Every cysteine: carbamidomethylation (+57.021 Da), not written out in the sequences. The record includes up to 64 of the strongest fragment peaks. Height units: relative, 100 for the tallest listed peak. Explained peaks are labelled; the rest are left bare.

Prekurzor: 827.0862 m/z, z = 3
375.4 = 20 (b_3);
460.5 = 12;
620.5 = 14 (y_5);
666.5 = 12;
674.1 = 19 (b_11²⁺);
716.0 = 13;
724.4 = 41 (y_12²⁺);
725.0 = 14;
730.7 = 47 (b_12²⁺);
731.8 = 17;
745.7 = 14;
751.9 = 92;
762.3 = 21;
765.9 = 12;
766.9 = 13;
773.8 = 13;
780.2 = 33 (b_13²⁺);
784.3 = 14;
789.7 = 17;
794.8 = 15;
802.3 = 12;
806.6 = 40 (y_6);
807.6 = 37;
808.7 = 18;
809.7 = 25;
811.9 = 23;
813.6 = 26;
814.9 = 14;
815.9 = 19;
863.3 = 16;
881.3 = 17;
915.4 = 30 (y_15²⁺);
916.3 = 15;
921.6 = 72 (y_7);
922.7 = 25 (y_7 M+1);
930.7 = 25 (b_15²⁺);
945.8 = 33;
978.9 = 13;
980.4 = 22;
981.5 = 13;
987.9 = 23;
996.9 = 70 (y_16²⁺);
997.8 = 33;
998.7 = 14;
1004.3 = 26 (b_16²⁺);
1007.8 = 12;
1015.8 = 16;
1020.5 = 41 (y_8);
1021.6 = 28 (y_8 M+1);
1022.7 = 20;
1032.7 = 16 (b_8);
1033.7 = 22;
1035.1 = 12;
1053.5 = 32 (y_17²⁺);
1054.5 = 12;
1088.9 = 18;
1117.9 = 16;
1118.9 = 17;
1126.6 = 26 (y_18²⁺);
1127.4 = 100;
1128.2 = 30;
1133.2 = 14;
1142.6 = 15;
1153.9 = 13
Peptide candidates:
  NIFIYHEDGKEIVDWFNALR, probability 0.99
Formula: C116H167N29O32 | Monoisotopic mass: 2478.2332 Da | Precursor mass error: +1.4 ppm | Intensity explained: 39% | Backbone bonds with an ion: 11 of 19 | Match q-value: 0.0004 | Protein's organism: Mus musculus

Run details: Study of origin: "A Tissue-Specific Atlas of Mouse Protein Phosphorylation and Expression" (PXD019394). The sample is from Mus musculus. Protein cleavage by trypsin. These are CID spectra acquired on LTQ Orbitrap. Low-resolution MS/MS; allow 0.5 m/z on fragment masses.